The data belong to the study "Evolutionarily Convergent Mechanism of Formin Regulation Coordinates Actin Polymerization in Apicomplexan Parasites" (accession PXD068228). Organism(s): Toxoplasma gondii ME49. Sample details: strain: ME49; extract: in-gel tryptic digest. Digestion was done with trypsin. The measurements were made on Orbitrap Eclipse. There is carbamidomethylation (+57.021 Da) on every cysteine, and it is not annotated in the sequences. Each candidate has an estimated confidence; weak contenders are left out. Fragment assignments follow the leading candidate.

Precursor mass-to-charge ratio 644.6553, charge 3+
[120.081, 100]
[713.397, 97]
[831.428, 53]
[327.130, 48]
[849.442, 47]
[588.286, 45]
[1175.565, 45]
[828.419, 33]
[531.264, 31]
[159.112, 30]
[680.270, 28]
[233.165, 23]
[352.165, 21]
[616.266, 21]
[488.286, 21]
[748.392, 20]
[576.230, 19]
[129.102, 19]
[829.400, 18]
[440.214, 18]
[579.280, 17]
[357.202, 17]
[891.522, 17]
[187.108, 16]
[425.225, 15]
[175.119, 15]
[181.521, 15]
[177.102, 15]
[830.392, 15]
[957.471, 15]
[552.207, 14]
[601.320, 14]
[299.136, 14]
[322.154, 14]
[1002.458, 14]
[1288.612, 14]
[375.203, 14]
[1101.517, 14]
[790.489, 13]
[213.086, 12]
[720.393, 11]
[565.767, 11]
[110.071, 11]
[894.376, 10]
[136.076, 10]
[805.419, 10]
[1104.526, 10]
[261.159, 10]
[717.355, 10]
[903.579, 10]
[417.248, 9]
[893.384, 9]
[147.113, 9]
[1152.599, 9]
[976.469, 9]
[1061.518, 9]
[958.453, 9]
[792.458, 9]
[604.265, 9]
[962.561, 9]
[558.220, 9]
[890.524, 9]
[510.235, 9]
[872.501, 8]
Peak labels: y1 +R (175.119) | y3 +LE (417.248) | y4 +A (488.286) | y6 +PQ (713.397) | y6++ (357.202) | y8 +ED (957.471) | y11 +PSF (1288.612) | b2 +FI (261.159) | b3 +N (375.203) | b8 (828.419) | b10 +FE (1104.526) | b9-NH3 (958.453) | a2 (233.165) | int PSFED (576.230) | Imm-F (120.081)
Peptide call: FINPATPSFEDPQALER
Confidence in the match: 99%
Chemical formula: C87H130N22O28
Share of listed intensity explained: 32%
Bonds covered: 10 of 16
Protein: Eukaryotic translation initiation factor 3 subunit L (TGME49_273460, A0A125YVE4)
Protein positions: 436-452
Protein's organism: Toxoplasma gondii
Precursor neutral mass: 1930.944 Da
Residues whose order the peaks leave open: F1-I2, P4-T6, P7-S8, P12-Q13, L15-E16